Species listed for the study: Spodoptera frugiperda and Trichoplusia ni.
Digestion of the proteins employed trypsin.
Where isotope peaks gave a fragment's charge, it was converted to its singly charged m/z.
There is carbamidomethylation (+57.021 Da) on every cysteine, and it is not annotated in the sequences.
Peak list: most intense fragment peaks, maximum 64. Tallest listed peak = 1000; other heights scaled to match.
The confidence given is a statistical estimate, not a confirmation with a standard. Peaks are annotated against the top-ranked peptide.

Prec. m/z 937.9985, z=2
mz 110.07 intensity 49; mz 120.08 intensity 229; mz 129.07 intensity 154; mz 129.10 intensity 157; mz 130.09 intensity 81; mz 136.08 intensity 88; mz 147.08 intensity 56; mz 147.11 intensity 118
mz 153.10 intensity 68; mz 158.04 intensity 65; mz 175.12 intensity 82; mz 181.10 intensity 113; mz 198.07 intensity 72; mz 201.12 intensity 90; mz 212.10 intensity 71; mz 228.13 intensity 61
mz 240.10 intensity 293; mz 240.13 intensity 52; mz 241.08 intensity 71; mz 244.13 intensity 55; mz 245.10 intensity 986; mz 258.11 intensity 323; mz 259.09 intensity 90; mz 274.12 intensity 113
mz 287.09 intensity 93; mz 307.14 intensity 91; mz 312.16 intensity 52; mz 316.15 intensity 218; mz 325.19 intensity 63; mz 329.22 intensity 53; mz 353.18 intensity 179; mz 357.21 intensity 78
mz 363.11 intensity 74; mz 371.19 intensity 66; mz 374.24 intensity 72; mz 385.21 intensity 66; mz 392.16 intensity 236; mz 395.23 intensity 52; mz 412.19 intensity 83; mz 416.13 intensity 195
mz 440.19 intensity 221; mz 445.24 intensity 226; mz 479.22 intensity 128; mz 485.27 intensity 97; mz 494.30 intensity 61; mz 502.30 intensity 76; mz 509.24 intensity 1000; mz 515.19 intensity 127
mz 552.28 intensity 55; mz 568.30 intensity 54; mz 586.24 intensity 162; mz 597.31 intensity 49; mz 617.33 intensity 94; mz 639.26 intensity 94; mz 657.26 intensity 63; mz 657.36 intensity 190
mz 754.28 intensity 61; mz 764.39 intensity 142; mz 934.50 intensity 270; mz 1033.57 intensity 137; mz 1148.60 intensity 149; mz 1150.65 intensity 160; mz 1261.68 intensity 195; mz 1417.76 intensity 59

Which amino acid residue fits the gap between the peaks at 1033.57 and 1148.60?
The difference is 115.03, which corresponds to aspartate (D), residue mass 115.03.

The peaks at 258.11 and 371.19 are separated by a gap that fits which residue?
Delta = 113.08; match: leucine or isoleucine (L/I) (residue mass 113.08).

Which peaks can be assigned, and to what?
120.08 = immonium F, 129.10 = y1-H2O, 130.09 = y1-NH3, 147.11 = y1, 240.10 = b2-H2O, 241.08 = b2-NH3, 244.13 = int. SGV, 258.11 = b2, 353.18 = b3-H2O, 357.21 = y3-NH3, 371.19 = b3, 374.24 = y3, 385.21 = int. GVLD, 485.27 = y4-NH3, 502.30 = y4, 617.33 = y5, 764.39 = y6, 934.50 = y8, 1033.57 = y9, 1148.60 = y10, 1261.68 = y11, 1417.76 = y13

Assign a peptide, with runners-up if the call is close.
EQLSGVLDVGLFDQNLK
Match confidence: high
Other possibilities: nothing close

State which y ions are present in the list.
y1, y3, y4, y5, y6, y8, y9, y10, y11 and y13.